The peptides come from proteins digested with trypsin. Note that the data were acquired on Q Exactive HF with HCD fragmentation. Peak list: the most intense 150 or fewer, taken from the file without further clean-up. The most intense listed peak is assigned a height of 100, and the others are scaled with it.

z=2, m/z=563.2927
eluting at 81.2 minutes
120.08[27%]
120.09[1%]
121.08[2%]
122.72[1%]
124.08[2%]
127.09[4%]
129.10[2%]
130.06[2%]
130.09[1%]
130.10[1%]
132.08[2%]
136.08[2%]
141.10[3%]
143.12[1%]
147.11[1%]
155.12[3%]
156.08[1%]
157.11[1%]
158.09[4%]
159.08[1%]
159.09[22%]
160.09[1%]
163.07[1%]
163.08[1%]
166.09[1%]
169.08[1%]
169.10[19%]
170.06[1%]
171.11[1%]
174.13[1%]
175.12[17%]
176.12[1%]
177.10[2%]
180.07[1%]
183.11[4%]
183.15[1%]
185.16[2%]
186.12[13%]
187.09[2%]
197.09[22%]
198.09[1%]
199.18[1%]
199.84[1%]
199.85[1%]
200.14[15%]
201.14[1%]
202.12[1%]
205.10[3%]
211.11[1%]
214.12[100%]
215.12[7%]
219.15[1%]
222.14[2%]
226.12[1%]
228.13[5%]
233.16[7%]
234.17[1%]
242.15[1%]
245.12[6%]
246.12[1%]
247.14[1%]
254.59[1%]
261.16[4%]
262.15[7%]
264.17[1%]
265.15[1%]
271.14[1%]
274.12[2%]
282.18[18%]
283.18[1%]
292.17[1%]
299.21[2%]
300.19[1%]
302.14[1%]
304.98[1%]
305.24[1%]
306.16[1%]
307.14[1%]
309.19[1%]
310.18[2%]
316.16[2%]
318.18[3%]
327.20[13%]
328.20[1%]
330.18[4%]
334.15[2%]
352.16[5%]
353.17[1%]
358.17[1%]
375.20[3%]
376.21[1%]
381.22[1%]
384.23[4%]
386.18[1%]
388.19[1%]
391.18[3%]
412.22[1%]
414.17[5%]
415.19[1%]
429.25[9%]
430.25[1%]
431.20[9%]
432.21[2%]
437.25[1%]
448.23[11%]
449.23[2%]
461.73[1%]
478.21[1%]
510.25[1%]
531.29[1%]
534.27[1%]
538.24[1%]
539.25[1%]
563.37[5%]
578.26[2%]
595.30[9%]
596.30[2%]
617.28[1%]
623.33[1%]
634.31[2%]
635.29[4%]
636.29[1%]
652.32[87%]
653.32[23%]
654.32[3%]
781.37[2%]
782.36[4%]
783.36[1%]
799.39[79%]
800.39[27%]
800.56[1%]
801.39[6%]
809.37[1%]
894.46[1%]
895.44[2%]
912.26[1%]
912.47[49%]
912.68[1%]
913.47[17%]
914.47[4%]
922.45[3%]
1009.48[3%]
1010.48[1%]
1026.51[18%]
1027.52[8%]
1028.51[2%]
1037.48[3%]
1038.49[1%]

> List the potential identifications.
1. VNLFGFWSR	very high, 99%

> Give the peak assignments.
[(214.12, "b2"), (652.32, "y5"), (799.39, "y6"), (912.47, "y7"), (120.08, "immonium F"), (800.39, "y6 isotope"), (653.32, "y5 isotope"), (159.09, "immonium W"), (197.09, "b2-NH3"), (1026.51, "y8"), (913.47, "y7 isotope"), (175.12, "y1"), (200.14, "int(NL-CO)"), (186.12, "a2"), (327.20, "b3"), (448.23, "y3"), (431.20, "y3-NH3"), (595.30, "y4"), (1027.52, "y8 isotope"), (262.15, "y2"), (215.12, "b2 isotope"), (233.16, "int(LF-CO)"), (245.12, "y2-NH3"), (801.39, "y6 2nd isotope"), (352.16, "int(FGF)"), (228.13, "int(NL)"), (782.36, "y6-NH3"), (158.09, "y1-NH3"), (635.29, "y5-NH3"), (261.16, "int(LF)"), (1009.48, "y8-NH3"), (205.10, "int(FG)"), (391.18, "int(GFW)"), (654.32, "y5 2nd isotope"), (375.20, "int(NLF)"), (318.18, "int(LFG)"), (274.12, "int(WS)"), (634.31, "y5-H2O"), (310.18, "b3-NH3"), (596.30, "y4 isotope"), (449.23, "y3 isotope"), (781.37, "y6-H2O"), (334.15, "int(FW)"), (432.21, "y3-NH3 isotope"), (895.44, "y7-NH3"), (121.08, "immonium F isotope"), (578.26, "y4-NH3"), (177.10, "int(FG-CO)"), (299.21, "a3"), (201.14, "int(NL-CO) isotope"), (538.24, "int(FGFW)"), (1010.48, "y8-NH3 isotope"), (306.16, "int(FW-CO)"), (478.21, "int(GFWS)"), (160.09, "immonium W isotope"), (198.09, "b2-NH3 isotope"), (328.20, "b3 isotope"), (309.19, "b3-H2O"), (246.12, "int(WS-CO)"), (894.46, "y7-H2O"), (157.11, "y1-H2O"), (176.12, "y1 isotope"), (353.17, "int(FGF) isotope"), (783.36, "y6-NH3 isotope"), (531.29, "b5"), (234.17, "int(LF-CO) isotope"), (636.29, "y5-NH3 isotope"), (376.21, "int(NLF) isotope"), (539.25, "int(FGFW) isotope")]

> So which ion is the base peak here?
The identity of the m/z 214.12 peak is b2: the first 2 residues (VN), charge 1+.

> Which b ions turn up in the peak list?
b2, b3 and b5.

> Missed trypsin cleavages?
No missed cleavages.